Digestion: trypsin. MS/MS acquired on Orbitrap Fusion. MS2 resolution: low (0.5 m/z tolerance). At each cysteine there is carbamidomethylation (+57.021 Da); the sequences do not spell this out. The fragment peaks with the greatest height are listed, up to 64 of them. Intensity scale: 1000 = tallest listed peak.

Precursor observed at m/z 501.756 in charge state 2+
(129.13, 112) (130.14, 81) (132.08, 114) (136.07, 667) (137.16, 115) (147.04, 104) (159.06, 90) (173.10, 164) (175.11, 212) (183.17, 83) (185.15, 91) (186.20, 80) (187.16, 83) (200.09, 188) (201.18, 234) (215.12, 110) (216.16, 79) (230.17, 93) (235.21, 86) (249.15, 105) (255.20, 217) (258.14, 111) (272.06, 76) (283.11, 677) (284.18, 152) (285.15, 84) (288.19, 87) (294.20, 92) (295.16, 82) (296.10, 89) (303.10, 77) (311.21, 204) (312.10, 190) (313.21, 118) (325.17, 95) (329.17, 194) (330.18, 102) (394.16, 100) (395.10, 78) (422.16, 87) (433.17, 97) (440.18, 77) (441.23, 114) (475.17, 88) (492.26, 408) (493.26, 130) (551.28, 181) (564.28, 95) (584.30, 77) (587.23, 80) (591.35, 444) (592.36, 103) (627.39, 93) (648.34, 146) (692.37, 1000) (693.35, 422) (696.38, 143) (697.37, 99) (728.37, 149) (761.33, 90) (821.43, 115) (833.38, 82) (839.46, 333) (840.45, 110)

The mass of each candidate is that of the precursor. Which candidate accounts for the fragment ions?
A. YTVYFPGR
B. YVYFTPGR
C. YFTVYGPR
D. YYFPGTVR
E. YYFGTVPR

C

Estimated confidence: secure
Fragment ions:
y1 175.11
y2 272.06
y3 329.17
y4 492.26
y5 591.35
y6 692.37
y7 839.46
y7-H2O 821.43
b3-H2O 394.16
a2 283.11
b2 or y3-H2O 311.21
y5 isotope 592.36
y6 isotope 693.35
y7 isotope 840.45